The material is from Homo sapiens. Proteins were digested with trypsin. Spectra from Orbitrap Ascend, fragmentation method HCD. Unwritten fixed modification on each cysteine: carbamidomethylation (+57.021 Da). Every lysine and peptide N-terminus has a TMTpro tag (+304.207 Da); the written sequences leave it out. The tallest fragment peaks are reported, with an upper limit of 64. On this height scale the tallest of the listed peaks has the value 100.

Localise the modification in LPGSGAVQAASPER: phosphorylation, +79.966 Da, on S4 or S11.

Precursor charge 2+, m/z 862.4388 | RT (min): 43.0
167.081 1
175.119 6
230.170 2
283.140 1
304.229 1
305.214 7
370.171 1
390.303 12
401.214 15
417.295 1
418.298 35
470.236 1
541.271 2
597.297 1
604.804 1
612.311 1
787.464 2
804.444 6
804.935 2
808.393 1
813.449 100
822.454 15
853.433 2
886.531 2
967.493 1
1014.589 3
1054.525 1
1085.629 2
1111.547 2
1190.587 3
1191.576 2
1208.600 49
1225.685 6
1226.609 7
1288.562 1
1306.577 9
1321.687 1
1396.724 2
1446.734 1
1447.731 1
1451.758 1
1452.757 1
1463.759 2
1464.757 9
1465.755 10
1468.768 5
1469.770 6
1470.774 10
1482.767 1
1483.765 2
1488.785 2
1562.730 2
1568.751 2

S11 is the site: LPGSGAVQAAS[Phospho]PER. ion(s): b6 at 787.464, b7 at 886.531 and b8 at 1014.589 | fits: S11 | does not fit: S4.

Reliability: firm, 99%
Fragment ions: 813.449 = p-H3PO4²⁺, 1208.600 = y13-H3PO4, 418.298 = b1, 401.214 = y3, 390.303 = a1, 1306.577 = y13, 305.214 = intact tag, 1225.685 = b11-H3PO4, 175.119 = y1, 1014.589 = b8, 787.464 = b6, 886.531 = b7, 1085.629 = b9, 541.271 = y5-H3PO4, 853.433 = p-H2O²⁺, 1111.547 = y12-H3PO4, 612.311 = y6-H3PO4, 1288.562 = y13-H2O, 967.493 = y10-H3PO4, 470.236 = y4-H3PO4, 604.804 = y13-H3PO4²⁺, 1054.525 = y11-H3PO4, 370.171 = int. PGSGA